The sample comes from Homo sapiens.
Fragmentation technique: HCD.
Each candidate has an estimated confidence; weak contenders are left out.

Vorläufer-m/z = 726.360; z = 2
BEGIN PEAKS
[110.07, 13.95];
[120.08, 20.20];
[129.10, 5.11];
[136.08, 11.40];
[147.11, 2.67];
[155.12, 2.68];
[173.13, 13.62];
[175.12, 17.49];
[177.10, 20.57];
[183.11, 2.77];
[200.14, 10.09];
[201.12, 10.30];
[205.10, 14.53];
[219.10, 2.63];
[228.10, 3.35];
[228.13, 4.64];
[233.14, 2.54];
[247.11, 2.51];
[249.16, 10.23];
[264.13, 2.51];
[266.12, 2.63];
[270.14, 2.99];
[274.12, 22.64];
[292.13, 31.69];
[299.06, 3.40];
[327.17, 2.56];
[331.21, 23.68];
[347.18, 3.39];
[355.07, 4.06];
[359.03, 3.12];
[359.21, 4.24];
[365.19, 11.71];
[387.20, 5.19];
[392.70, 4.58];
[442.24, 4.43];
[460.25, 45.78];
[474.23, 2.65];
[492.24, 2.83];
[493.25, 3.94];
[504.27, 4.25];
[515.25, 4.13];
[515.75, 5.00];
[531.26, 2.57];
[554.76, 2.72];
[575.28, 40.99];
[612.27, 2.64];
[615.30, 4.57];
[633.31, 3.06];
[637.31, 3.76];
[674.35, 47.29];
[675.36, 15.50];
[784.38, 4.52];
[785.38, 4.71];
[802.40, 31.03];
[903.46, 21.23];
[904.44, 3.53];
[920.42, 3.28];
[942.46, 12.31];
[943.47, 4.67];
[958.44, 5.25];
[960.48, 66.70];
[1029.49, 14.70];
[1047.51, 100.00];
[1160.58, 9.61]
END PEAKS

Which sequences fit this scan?
1. GFSLSGTQVDEGVR	high, 99%

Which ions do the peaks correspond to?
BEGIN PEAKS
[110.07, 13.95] [?];
[120.08, 20.20] [imm. F];
[129.10, 5.11] [?];
[136.08, 11.40] [?];
[147.11, 2.67] [?];
[155.12, 2.68] [?];
[173.13, 13.62] [internal SL-CO];
[175.12, 17.49] [y1];
[177.10, 20.57] [a2];
[183.11, 2.77] [internal SL-H2O];
[200.14, 10.09] [internal QV-CO];
[201.12, 10.30] [internal SL];
[205.10, 14.53] [b2];
[219.10, 2.63] [?];
[228.10, 3.35] [?];
[228.13, 4.64] [internal QV];
[233.14, 2.54] [?];
[247.11, 2.51] [?];
[249.16, 10.23] [?];
[264.13, 2.51] [a3];
[266.12, 2.63] [?];
[270.14, 2.99] [?];
[274.12, 22.64] [b3-H2O];
[292.13, 31.69] [b3];
[299.06, 3.40] [?];
[327.17, 2.56] [?];
[331.21, 23.68] [y3];
[347.18, 3.39] [?];
[355.07, 4.06] [?];
[359.03, 3.12] [?];
[359.21, 4.24] [?];
[365.19, 11.71] [?];
[387.20, 5.19] [b4-H2O];
[392.70, 4.58] [y7-H2O 2+];
[442.24, 4.43] [y4-H2O];
[460.25, 45.78] [y4];
[474.23, 2.65] [b5-H2O];
[492.24, 2.83] [b5];
[493.25, 3.94] [?];
[504.27, 4.25] [?];
[515.25, 4.13] [y10-H2O 2+];
[515.75, 5.00] [y10-NH3 2+];
[531.26, 2.57] [b6-H2O];
[554.76, 2.72] [?];
[575.28, 40.99] [y5];
[612.27, 2.64] [?];
[615.30, 4.57] [y12-H2O 2+];
[633.31, 3.06] [?];
[637.31, 3.76] [?];
[674.35, 47.29] [y6];
[675.36, 15.50] [?];
[784.38, 4.52] [y7-H2O];
[785.38, 4.71] [y7-NH3];
[802.40, 31.03] [y7];
[903.46, 21.23] [y8];
[904.44, 3.53] [?];
[920.42, 3.28] [?];
[942.46, 12.31] [y9-H2O];
[943.47, 4.67] [?];
[958.44, 5.25] [?];
[960.48, 66.70] [y9];
[1029.49, 14.70] [y10-H2O];
[1047.51, 100.00] [y10];
[1160.58, 9.61] [y11]
END PEAKS

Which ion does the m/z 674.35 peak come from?
The ion y6 accounts for m/z 674.35: the last 6 residues (VDEGVR), charge 1+.